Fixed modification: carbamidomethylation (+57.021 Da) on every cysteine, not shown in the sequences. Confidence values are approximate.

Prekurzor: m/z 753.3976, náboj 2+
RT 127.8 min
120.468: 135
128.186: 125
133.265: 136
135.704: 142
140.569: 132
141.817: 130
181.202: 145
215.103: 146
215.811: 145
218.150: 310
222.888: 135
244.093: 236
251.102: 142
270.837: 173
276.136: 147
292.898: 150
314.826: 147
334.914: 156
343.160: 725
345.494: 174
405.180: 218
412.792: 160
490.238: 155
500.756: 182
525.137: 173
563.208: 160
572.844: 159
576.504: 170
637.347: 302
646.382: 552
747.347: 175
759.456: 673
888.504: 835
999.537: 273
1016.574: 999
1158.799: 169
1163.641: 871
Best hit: VDQFQELSDLLAK (very strong, 99%)
Formula: C67H108N16O23
Calculated monoisotopic mass: 1504.7773 Da
Mass error: +2.2 ppm
Share of listed intensity explained: 65%
Cleavages seen: 7 of 12
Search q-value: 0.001
Source protein: Superoxide dismutase [Mn], mitochondrial (SOD2, P00447)
Protein's organism: Saccharomyces cerevisiae
Order not shown by the fragments: V1-D2, S8-L11, A12-K13
Marked peaks:
- 215.103: b2
- 218.150: y2
- 244.093: int DQ
- 276.136: int QF
- 343.160: b3
- 405.180: int FQE
- 490.238: b4
- 637.347: y11-H2O 2+
- 646.382: y6
- 759.456: y7
- 888.504: y8
- 999.537: y9-NH3
- 1016.574: y9
- 1163.641: y10

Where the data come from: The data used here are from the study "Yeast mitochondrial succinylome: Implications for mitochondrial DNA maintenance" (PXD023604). The biological source of the sample is Saccharomyces cerevisiae. Experimental condition: material: mitochondria (mitoplasts); genotype: wild type; extract: anti-succinyllysine enrichment. The digest was prepared with trypsin. Tandem mass spectra were obtained on LTQ Orbitrap Elite by means of HCD fragmentation.